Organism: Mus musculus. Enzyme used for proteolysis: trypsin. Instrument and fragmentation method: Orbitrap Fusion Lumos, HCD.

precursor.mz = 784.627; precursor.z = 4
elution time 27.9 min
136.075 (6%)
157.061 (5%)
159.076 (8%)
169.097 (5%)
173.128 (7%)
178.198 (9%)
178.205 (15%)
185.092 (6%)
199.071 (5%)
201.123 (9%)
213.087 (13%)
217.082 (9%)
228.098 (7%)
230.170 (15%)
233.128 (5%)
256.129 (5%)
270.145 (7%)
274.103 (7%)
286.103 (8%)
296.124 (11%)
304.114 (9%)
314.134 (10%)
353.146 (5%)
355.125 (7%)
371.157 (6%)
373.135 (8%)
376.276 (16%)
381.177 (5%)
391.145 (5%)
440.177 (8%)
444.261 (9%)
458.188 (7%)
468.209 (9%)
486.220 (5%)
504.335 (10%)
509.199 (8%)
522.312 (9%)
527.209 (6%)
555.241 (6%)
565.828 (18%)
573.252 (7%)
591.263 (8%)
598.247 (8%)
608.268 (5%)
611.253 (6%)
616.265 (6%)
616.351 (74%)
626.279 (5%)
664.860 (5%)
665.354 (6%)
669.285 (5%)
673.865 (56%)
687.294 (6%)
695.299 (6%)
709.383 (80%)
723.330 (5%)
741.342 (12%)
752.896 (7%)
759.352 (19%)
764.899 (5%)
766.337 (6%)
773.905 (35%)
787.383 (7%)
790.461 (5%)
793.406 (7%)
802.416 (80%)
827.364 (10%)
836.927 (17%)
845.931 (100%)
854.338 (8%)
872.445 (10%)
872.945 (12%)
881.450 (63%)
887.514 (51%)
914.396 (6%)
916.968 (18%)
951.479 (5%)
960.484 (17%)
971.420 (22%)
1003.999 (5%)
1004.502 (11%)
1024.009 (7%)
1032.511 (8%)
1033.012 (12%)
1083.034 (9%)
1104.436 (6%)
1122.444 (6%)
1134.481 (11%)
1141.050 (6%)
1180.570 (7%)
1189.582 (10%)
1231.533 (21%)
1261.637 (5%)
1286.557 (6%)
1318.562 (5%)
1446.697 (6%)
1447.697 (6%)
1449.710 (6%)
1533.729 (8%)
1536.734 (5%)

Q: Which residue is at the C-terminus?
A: Lysine, K.

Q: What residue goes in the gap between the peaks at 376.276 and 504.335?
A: Measured gap 128.059 versus residue mass 128.059: a match to glutamine (Q).

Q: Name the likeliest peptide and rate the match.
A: LSSSESPAPDTGSSAASGEADTSRPGTQQK[TMT6plex] (prob. 99%)

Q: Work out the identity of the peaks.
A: y1 (376.276) | y2 (504.335) | y5 (790.461) | y6 (887.514) | y6^2 (444.261) | y7^2 (522.312) | y8^2 (565.828) | y9^2 (616.351) | y10^2 (673.865) | y11^2 (709.383) | y12^2 (773.905) | y13^2 (802.416) | y14^2 (845.931) | y15^2 (881.450) | y16^2 (916.968) | y17^2 (960.484) | y18^2 (1003.999) | y19^2 (1032.511) | y20^2 (1083.034) | b2 (201.123) | b6 (591.263) | b8 (759.352) | y10-H2O^2 (664.860) | y10-NH3^2 (665.354) | y12-H2O^2 (764.899) | y13-H2O^2 (793.406) | y14-H2O^2 (836.927) | y15-H2O^2 (872.445) | y17-H2O^2 (951.479) | y22-NH3^2 (1180.570) | b3-H2O (270.145) | b5-H2O (486.220) | b6-H2O (573.252) | b8-H2O (741.342) | a2 (173.128) | internal TG (159.076) | internal PA (169.097) | internal SP (185.092) | internal SE-H2O (199.071) | internal PD (213.087) | internal SE (217.082) | internal SPA (256.129) | internal DTG (274.103) | internal SSE-H2O (286.103) | internal ESP-H2O (296.124) | internal SSE (304.114) | internal ESP (314.134) | internal PDTG (371.157) | internal GEAD (373.135) | internal PAPD (381.177) | internal SSSE (391.145) | internal PDTGS (458.188) | cleaved tag (230.170) | y15-H2O^2 M+1 (872.945) | y18^2 M+1 (1004.502) | y19^2 M+1 (1033.012)

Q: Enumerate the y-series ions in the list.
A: y1, y2, y5, y6, y7, y8, y9, y10, y11, y12, y13, y14, y15, y16, y17, y18, y19 and y20.

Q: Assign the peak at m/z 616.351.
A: m/z 616.351 is identified as y9^2, representing the last 9 residues (TSRPGTQQK), charge 2+.